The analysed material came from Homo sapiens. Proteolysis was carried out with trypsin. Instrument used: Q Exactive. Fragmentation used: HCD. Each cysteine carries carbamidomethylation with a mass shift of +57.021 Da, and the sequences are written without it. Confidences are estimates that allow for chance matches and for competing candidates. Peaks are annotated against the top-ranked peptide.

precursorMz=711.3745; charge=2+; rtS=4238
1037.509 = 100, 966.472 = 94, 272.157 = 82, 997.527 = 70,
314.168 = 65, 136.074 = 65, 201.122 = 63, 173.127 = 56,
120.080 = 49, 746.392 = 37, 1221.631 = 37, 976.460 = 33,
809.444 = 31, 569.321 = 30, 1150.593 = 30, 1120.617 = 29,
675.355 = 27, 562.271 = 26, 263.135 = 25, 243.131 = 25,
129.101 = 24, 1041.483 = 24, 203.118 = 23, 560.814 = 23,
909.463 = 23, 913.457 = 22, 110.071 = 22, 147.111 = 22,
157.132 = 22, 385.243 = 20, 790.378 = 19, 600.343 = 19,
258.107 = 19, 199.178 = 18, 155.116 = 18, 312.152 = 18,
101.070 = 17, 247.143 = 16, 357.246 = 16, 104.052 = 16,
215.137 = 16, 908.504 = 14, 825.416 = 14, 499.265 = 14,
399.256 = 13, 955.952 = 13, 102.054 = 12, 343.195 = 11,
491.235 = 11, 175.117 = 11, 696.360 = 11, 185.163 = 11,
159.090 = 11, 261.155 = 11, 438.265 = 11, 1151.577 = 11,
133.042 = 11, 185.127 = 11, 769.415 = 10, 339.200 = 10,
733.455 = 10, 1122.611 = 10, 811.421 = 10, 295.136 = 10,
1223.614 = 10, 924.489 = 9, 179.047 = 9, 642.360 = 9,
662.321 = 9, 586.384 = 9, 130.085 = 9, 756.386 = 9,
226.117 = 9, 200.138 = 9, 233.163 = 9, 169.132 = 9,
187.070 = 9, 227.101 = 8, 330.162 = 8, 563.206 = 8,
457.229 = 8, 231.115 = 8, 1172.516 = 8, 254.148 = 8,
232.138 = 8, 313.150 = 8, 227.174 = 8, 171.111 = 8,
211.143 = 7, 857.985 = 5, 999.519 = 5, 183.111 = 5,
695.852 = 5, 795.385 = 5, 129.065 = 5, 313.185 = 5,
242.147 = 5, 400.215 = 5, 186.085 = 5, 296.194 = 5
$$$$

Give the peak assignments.
- 175.117: y1
- 232.138: y2
- 491.235: y4
- 562.271: y5
- 675.355: y6
- 746.392: y7
- 966.472: y9
- 1037.509: y10
- 1150.593: y11
- 1221.631: y12
- 201.122: b2
- 272.157: b3
- 385.243: b4
- 183.111: b2-H2O
- 254.148: b3-H2O
- 438.265: b5-H2O
- 173.127: a2
- 357.246: a4
- 242.147: internal IAG
- 313.185: internal LAQ
- 101.070: imm(Q)
- 104.052: imm(M)
- 136.074: imm(Y)

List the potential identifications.
TVAIAGYALAQMGR 0.99

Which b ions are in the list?
b2, b3 and b4.

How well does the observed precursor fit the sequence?
theoretical_mz=711.3821; error=-10.7 ppm.

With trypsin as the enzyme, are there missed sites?
It has none.

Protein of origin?
Complement C3 (C3, P01024), residues 1188 to 1201.